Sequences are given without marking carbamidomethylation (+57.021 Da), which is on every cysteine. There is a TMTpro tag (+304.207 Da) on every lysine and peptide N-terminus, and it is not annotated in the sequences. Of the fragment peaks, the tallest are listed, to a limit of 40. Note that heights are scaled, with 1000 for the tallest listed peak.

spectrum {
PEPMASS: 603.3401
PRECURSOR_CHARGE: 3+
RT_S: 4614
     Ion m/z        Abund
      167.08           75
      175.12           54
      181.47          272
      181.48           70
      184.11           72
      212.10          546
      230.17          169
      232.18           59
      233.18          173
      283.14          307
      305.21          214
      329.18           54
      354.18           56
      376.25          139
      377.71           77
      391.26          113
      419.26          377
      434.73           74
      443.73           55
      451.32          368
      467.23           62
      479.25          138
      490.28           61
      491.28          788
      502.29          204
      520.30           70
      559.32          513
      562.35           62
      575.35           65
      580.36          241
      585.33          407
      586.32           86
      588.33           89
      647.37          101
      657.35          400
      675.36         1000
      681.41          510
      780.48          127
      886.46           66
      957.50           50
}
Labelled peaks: internal PN-CO (184.11), internal PN (212.10), internal PNA (283.14), whole tag (305.21), internal PNAA (354.18), b1+ (376.25), y1+ (451.32), internal PSPNA (467.23), b2+ (491.28), y2-H2O+ (562.35), y2+ (580.36), b3+ (588.33), a4+ (647.37), b4-H2O+ (657.35), b4+ (675.36), y3+ (681.41), y4+ (780.48), b6+ (886.46), b7+ (957.50)
Peptide call: ADPSPNAAVTEK
Chance of being right: 0.99
Lower-ranked matches: none in contention
Modified residues: only the fixed ones | Elemental formula: C66[13C]14H132N16[15N]4O26 | Monoisotopic mass: 1806.9973 Da | Mass error: +0.7 ppm | Cleavages seen: 10 of 11 | Protein's organism: Mus musculus

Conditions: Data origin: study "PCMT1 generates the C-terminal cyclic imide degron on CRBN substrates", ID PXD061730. The study covers Homo sapiens and Mus musculus. The sample: run type: fraction series; material: hippocampus; tmt channels: wild type and Crbn knockout mice (4 each); fraction: 14. Protease used: trypsin. Spectra were recorded on Orbitrap Eclipse using HCD fragmentation.